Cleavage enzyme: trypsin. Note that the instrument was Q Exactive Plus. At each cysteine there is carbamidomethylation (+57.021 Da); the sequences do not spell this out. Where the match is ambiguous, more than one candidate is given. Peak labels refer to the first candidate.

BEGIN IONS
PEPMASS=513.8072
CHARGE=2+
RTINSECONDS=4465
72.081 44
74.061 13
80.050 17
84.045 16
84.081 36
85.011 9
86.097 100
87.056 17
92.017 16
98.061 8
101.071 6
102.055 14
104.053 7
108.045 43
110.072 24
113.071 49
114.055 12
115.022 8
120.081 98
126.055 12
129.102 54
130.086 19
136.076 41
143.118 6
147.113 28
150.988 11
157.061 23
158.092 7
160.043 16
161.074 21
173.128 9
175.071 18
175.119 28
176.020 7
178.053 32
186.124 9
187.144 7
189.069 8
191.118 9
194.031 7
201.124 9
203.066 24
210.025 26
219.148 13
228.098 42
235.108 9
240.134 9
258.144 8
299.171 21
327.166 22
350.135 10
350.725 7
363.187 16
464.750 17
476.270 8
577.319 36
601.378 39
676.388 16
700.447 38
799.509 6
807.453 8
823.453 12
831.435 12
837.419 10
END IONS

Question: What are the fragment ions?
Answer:
175.12	y1
601.38	y5
700.45	y6
350.73	y6(2+)
799.51	y7
114.06	b1
228.10	b2
327.17	b3
158.09	y1-NH3
299.17	a3
72.08	Imm-V
84.05	Imm-Q-NH3
84.08	Imm-K-NH3
86.10	Imm-L/I
87.06	Imm-N
101.07	Imm-Q

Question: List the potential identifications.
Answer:
* [Acetyl]-ANVVGQLKR, 99%
Likely interfering peptide: SDFVTLSEK [z=2] - y1 147.11, b2 203.07, b3 350.14, y3 363.19, y4 476.27, y5 577.32, y6 676.39, y7 823.45